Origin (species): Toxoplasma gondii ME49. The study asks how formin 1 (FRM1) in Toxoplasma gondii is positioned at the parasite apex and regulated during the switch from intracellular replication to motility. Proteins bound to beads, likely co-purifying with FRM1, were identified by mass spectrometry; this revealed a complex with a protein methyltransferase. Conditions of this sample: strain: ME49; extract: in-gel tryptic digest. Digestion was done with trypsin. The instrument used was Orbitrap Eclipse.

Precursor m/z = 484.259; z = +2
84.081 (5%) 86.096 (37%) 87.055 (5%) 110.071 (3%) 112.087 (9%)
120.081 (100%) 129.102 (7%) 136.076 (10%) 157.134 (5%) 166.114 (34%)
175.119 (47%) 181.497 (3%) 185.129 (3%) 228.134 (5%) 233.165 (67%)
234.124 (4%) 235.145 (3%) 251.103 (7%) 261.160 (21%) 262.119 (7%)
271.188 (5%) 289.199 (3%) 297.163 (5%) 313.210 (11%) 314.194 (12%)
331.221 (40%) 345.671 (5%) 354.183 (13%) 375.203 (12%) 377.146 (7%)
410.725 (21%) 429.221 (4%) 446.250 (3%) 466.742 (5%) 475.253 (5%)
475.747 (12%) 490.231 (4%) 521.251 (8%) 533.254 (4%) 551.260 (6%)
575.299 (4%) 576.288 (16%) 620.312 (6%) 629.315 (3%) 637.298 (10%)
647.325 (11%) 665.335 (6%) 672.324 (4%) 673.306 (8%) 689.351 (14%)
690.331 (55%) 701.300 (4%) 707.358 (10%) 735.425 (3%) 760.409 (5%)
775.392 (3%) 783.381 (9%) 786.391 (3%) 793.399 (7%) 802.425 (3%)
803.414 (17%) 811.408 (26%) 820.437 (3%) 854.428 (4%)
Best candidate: FLNFDRR (very high)
Modified residues: none | Molecular formula: C44H66N14O11 | Backbone bonds with an ion: 6 of 6 | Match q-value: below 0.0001
Peak assignments:
- imm L/I, 86.096
- imm N, 87.055
- imm R-NH3, 112.087
- imm F, 120.081
- y1, 175.119
- internal LN, 228.134
- a2, 233.165
- internal NF-CO, 234.124
- b2, 261.160
- internal NF, 262.119
- y4++, 297.163
- y2-H2O, 313.210
- y2-NH3, 314.194
- y2, 331.221
- y5-NH3++, 345.671
- y5++, 354.183
- b3, 375.203
- internal NFD, 377.146
- y6++, 410.725
- y3-NH3, 429.221
- y3, 446.250
- parent-H2O++, 475.253
- parent-NH3++, 475.747
- internal LNFD, 490.231
- y4-NH3, 576.288
- b5, 637.298
- y5-H2O, 689.351
- y5-NH3, 690.331
- y5, 707.358
- b6-H2O, 775.392
- b6, 793.399
- y6-H2O, 802.425
- y6-NH3, 803.414
- y6, 820.437